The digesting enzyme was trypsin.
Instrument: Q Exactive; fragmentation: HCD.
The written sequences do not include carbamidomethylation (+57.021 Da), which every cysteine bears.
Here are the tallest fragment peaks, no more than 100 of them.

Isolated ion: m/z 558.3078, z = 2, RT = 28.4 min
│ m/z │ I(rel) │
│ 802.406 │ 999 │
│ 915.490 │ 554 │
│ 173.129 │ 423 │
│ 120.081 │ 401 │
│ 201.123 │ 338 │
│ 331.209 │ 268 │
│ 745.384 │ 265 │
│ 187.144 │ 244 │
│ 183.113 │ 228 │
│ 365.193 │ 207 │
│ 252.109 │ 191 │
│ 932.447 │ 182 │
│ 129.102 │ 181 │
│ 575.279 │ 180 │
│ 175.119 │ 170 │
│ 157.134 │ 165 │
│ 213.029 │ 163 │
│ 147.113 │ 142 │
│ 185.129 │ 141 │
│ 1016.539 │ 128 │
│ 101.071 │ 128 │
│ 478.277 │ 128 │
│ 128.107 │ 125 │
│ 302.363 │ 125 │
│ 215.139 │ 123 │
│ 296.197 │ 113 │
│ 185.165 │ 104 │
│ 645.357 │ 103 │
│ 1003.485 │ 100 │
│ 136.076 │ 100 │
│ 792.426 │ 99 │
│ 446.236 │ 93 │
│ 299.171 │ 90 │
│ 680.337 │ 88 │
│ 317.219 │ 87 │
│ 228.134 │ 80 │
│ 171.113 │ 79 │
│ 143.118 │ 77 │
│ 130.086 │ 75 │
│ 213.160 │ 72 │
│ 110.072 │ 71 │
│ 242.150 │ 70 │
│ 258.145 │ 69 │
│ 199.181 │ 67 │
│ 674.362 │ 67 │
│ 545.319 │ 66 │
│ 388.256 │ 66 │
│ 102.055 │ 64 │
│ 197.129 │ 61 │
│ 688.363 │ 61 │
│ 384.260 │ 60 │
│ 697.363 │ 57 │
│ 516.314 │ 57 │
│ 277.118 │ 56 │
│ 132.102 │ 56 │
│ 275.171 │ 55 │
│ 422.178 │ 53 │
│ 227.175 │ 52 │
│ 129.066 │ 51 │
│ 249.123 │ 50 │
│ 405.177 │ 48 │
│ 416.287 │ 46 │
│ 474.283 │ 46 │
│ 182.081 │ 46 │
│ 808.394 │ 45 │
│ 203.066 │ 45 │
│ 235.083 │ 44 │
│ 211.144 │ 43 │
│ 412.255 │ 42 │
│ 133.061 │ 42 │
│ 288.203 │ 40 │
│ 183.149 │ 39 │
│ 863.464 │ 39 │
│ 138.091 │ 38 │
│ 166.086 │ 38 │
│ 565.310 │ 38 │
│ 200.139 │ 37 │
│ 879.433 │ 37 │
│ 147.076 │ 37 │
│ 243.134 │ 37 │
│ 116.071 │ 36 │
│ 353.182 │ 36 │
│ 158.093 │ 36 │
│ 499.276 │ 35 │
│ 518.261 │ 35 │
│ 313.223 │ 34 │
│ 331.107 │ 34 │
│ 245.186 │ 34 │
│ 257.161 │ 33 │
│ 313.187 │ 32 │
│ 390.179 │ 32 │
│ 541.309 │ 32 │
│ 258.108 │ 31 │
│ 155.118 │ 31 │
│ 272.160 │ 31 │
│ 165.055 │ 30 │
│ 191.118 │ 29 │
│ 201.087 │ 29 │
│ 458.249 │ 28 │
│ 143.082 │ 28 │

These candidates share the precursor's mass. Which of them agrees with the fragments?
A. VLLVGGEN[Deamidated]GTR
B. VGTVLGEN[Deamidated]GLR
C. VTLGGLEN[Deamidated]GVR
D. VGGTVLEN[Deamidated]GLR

Choice C (VTLGGLEN[Deamidated]GVR). b and y ions matched: 3 for A, 4 for B, 11 for C and 3 for D.

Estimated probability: 99%
Fragment annotation: 102.055 = E immonium, 158.093 = y1-17, 173.129 = a2, 175.119 = y1, 183.113 = b2-18, 201.123 = b2, 228.134 = int. LGG, 257.161 = y2-17, 272.160 = int. TLG, 296.197 = b3-18, 331.209 = y3, 446.236 = y4, 458.249 = y9^2, 575.279 = y5, 688.363 = y6, 745.384 = y7, 802.406 = y8, 915.490 = y9, 1016.539 = y10